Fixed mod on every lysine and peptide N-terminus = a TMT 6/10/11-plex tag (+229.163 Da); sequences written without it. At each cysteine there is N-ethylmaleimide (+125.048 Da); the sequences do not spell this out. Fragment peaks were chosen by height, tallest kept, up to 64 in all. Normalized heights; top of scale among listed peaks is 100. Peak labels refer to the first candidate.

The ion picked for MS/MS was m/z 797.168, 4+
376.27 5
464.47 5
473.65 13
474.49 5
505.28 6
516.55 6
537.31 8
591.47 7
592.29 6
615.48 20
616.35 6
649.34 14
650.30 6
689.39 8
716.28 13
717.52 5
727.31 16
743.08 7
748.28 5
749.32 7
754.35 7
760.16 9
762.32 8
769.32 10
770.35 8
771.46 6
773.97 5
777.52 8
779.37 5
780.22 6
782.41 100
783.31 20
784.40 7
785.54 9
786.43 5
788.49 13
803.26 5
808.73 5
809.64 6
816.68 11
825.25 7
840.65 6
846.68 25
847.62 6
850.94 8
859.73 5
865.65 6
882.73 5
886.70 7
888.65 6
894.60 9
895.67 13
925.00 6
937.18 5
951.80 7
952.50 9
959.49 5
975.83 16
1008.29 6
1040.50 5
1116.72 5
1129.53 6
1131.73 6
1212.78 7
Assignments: 615.48 b7++; 649.34 y6; 473.65 b4++; 895.67 b13++; 816.68 b11++; 769.32 y14-NH3++ or y14-H2O++; 952.50 b14++; 762.32 y7; 505.28 y4; 650.30 y6 13C; 1040.50 y9
Leading candidate: FKPDPSVPSAFSALNEDYIGSGWSR
ID confidence: near certain
Modifications: only the fixed ones | Formula: C140[13C]8H219N33[15N]2O43 | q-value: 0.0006 | Observed mass: 3184.643 Da | Residues the ladder does not order: F1-D4, P5-V7, P8-F11, S12-A13, N15-E16, D17-Y18, G20-S21, G22-R25

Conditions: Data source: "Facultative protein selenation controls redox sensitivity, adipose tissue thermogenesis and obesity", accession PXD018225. The material is from Mus musculus. Peptides were produced with trypsin as the protease. Acquired on LTQ Orbitrap Velos with CID. MS2 resolution: low (0.5 m/z tolerance).